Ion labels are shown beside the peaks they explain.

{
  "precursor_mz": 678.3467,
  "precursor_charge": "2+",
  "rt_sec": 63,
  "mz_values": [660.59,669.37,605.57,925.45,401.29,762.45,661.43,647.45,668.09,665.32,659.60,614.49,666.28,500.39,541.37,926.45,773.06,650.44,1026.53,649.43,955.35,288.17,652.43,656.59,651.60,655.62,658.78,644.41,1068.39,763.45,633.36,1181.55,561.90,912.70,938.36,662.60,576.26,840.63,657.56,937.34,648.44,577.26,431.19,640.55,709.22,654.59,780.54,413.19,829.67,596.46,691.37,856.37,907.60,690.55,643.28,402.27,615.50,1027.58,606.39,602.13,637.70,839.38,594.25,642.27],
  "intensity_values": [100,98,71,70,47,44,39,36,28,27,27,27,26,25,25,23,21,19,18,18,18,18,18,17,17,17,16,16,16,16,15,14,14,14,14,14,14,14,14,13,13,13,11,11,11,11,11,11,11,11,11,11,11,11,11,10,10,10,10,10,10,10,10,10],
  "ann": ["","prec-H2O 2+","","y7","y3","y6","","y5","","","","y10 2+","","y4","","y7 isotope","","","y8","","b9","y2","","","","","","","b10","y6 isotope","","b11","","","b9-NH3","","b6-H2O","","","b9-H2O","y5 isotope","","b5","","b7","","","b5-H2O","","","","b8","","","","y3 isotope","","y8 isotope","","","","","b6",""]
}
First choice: GASNTYDFVIIR
Probability: 0.99
Monoisotopic mass: 1354.6881 Da
Precursor mass error: -6.8 ppm
Backbone bonds with an ion: 9 of 11
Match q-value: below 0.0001
Order not shown by the fragments: G1-A2, S3-N4

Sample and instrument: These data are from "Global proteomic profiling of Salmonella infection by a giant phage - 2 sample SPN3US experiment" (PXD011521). Proteolytic enzyme: trypsin. Recorded on LTQ Orbitrap Velos. Fragment m/z values are accurate only to about 0.5.